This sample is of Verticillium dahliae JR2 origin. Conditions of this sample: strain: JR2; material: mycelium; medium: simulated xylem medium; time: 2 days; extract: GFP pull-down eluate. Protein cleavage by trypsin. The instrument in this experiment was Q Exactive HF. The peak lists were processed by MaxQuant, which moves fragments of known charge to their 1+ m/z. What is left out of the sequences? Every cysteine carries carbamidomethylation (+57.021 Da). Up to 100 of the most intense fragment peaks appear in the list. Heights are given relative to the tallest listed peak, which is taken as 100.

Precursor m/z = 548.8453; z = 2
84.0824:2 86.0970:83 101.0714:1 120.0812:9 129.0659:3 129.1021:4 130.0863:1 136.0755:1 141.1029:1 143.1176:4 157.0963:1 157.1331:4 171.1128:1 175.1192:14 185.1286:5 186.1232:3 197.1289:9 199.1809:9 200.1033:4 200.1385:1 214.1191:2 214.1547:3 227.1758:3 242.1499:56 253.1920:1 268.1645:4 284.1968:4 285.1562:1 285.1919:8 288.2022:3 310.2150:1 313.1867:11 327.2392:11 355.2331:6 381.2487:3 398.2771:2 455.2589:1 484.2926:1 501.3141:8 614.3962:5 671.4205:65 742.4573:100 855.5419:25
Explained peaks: 175.12 -> y(1) +R | 288.20 -> y(2) +L | 501.31 -> y(4) +NV | 614.40 -> y(5) +L | 671.42 -> y(6) +G | 742.46 -> y(7) +A | 855.54 -> y(8) +I | 129.07 -> b(2) +AG | 242.15 -> b(3) +I | 355.23 -> b(4) +I | 484.29 -> y(4)-NH3 | 101.07 -> a(2) | 214.15 -> a(3) | 327.24 -> a(4) | 143.12 -> internal GI-CO | 157.13 -> internal IA-CO | 171.11 -> internal GI | 185.13 -> internal IA | 186.12 -> internal NV-CO | 199.18 -> internal II-CO | 214.12 -> internal NV | 227.18 -> internal II | 284.20 -> internal GII | 285.16 -> internal GLN | 86.10 -> Imm-L/I
Peptide: AGIIAGLNVLR (50%) / AGLIAGLNVLR (50%)
Leucine and isoleucine cannot be told apart here.
Measured neutral mass: 1095.676 Da